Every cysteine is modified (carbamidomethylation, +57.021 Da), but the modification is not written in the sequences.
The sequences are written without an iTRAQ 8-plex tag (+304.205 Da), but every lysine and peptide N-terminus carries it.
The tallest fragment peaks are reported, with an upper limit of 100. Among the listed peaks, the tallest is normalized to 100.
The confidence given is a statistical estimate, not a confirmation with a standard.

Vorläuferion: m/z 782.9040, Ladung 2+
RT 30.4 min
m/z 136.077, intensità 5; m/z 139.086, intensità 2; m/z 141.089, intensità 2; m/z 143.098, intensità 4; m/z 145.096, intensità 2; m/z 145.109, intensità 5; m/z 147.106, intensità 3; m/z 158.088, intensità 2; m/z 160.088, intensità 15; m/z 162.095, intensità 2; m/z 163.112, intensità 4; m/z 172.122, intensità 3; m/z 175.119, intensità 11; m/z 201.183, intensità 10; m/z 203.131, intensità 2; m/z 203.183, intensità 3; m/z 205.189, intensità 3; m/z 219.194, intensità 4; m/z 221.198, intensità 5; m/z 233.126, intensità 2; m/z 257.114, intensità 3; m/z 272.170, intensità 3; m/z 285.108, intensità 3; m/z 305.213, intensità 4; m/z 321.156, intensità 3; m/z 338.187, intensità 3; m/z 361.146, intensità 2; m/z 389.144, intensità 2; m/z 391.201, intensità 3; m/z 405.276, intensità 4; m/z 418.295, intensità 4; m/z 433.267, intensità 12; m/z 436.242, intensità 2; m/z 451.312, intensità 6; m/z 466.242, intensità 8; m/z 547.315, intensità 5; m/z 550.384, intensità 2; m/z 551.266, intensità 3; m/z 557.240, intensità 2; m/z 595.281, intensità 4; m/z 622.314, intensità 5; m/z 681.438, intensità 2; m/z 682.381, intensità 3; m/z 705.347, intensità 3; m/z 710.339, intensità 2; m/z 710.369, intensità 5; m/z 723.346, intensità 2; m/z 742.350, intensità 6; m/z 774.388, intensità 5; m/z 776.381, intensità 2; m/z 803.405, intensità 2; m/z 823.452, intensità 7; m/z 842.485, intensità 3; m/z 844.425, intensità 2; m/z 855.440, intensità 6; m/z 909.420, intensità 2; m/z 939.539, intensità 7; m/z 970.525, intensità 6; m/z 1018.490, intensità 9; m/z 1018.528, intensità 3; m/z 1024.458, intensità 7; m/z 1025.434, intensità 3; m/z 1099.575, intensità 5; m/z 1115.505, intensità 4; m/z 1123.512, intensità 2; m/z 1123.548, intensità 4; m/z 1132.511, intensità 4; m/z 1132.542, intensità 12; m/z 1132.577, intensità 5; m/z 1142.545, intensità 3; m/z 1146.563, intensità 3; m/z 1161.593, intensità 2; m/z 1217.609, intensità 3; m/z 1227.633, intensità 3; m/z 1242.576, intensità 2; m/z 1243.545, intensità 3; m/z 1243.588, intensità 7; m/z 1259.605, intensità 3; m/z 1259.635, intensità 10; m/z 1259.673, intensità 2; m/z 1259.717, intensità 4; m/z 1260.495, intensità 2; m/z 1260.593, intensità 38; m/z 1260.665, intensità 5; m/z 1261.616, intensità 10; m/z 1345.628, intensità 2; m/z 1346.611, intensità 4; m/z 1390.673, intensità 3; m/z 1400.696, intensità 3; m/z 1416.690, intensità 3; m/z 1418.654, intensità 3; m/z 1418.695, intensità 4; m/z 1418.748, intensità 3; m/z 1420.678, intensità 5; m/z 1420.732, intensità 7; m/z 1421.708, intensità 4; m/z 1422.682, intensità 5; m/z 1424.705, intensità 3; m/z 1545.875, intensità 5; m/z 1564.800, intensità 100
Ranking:
- QNYLFEQYR	0.99
Modifications: only the fixed ones
Elemental formula: C65[13C]7H105N18[15N]O20
Calculated monoisotopic mass: 1563.7988 Da
Matched intensity: 42%
Protein: Cysteine--tRNA ligase, cytoplasmic (Cars1, Q9ER72)
Protein positions: 191-199
Precursor neutral mass: 1563.793 Da
Residues whose order the peaks leave open: none
Labelled peaks:
y1	175.119
y2	338.187
y3	466.242
y4	595.281
y5	742.350
y6	855.440
y7	1018.490
y8	1132.542
b1	433.267
b2	547.315
b3	710.369
b4	823.452
b5	970.525
b6	1099.575
b7	1227.633
b8	1390.673
y2-NH3	321.156
y8-NH3	1115.505
a1	405.276
a3	682.381
precursor-NH3++	774.388
precursor	1564.800
immonium Y	136.077
whole tag	305.213

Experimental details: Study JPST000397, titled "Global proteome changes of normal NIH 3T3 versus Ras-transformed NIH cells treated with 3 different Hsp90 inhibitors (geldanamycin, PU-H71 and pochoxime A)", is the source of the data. Sample from Mus musculus. Conditions of this sample: material: cultured fibroblast cells; time: 24 h treatment; medium: DMEM with 10% fetal bovine serum; mixed in run: normal NIH-3T3 and Ras-transformed NIH-3T3 cells treated with vehicle (DMSO), geldanamycin, PU-H71 or pochoxime A. The digestion used trypsin. Instrument used: TripleTOF 5600.